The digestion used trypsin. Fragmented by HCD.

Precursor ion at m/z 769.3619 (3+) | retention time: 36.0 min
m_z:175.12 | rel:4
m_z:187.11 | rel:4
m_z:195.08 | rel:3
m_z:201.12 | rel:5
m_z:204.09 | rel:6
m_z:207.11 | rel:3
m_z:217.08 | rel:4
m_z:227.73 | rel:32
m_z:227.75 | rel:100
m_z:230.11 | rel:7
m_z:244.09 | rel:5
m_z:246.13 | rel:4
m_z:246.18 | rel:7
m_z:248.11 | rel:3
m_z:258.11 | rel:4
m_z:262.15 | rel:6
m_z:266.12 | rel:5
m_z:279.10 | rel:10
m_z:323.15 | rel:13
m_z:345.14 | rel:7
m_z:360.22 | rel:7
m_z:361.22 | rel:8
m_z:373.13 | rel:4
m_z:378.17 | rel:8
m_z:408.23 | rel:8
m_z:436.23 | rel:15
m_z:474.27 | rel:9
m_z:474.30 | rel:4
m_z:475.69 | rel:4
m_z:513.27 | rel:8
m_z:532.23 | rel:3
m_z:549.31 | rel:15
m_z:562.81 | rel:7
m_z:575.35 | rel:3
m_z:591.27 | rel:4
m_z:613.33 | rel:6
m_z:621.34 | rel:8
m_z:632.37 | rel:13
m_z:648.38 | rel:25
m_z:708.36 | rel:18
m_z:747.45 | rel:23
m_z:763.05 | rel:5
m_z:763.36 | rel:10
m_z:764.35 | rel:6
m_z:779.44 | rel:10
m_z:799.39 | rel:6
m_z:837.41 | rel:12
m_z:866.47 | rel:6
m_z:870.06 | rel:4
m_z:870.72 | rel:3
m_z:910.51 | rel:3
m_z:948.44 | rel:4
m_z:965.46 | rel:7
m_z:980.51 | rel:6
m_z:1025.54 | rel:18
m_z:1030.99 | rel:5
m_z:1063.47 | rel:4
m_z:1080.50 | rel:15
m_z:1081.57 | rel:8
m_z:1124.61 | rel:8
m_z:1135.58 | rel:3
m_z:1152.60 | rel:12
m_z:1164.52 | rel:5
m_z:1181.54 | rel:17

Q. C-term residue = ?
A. It is arginine (R).

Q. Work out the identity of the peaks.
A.
632.37 → y6
1152.60 → y11
779.44 → y7
1081.57 → y10
361.22 → y3
230.11 → b2
345.14 → b3
980.51 → y9
262.15 → y2
866.47 → y8
175.12 → y1
474.30 → y4
575.35 → y5
1135.58 → y11-NH3

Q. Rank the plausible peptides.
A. TQDSGTYQC(cam)IATNSFGTIVSR (near certain)
Likely interfering peptide: GAHGIIVVYDVTDQESFNNVK (3+), giving y2 246.18, b3 266.12, b4 323.15, y3 360.22, b5 436.23, y4 474.27, b6 549.31, y5 621.34, b7 648.38, y6 708.36, b8 747.45, y7 837.41, b9 910.51, y8 965.46, b10 1025.54, y9 1080.50, b11 1124.61, y10 1181.54